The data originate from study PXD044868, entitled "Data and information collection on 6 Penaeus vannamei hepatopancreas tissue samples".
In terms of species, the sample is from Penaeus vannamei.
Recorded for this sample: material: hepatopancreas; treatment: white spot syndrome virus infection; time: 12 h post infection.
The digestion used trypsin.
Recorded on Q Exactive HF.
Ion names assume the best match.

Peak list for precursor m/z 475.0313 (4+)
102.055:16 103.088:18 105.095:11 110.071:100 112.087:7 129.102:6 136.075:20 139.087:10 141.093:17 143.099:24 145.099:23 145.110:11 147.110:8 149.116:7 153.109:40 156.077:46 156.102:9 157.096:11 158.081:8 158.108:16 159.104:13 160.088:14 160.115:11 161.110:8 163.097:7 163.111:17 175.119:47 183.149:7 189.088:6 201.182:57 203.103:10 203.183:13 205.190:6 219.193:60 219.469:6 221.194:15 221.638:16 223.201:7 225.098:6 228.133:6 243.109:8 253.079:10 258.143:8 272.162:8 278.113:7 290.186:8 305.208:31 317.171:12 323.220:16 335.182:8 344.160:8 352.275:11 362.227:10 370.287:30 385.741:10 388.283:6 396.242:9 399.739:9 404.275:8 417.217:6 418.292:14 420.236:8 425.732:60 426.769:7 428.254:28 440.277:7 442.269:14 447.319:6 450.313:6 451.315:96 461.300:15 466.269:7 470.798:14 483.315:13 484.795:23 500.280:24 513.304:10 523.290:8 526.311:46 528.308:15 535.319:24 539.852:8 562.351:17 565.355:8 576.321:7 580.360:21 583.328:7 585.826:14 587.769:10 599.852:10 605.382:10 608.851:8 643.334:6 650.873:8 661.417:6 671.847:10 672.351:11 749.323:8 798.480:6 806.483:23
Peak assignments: y1 (451.32), y2 (580.36), b3 (661.42), b4 (798.48), b4++ (399.74), b5++ (428.25), b6++ (484.80), b7++ (535.32), b8++ (608.85), y2-H2O (562.35), b7-H2O++ (526.31), b8-H2O++ (599.85), int. GLT (272.16), imm E (102.06), imm H (110.07)
Candidates, best first: {"VK(itraq8)EHGLTFTEK(itraq8)": "very strong, 99%"}
Calculated mass: 1896.0930 Da; Precursor error: +1.6 ppm; Share of listed intensity explained: 26%; Cleavages seen: 8 of 10; Protein's organism: Penaeus vannamei; Measured neutral mass: 1896.096 Da